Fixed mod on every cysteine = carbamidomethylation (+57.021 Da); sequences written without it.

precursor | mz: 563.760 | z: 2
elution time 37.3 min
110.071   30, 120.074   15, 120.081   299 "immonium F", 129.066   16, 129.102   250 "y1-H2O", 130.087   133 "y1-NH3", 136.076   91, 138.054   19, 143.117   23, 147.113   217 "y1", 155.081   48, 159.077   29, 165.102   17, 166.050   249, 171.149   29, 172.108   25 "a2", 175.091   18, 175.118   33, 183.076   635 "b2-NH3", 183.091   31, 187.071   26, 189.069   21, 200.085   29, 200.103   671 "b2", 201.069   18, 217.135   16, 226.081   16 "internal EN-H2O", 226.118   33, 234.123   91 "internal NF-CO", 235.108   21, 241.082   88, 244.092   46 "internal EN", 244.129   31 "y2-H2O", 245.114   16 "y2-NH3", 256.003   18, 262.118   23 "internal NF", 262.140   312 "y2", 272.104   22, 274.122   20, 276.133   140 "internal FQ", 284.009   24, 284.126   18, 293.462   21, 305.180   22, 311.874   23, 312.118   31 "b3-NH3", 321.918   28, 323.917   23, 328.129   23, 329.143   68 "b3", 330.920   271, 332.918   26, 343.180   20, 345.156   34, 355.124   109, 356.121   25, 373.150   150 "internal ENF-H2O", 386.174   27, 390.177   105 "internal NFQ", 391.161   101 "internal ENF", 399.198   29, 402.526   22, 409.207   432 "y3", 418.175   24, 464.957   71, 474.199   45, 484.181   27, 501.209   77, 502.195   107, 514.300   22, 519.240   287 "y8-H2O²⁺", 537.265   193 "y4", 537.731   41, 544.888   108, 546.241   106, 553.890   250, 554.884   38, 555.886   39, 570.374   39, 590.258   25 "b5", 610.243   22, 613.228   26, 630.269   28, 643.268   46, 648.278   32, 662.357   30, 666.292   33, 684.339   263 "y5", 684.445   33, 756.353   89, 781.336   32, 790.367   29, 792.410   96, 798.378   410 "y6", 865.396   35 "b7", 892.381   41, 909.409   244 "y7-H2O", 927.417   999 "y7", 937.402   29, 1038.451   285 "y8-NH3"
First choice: AQENFQFDK
Probability correct: 0.99
Modified residues: none
Elemental formula: C50H71N13O17
Calculated mass: 1125.5091 Da
Explained intensity: 67%
Cleavages seen: 7 of 8
Species: Homo sapiens
Observed mass: 1125.505 Da

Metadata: Derived from Homo sapiens. The experiment used HCD for fragmentation.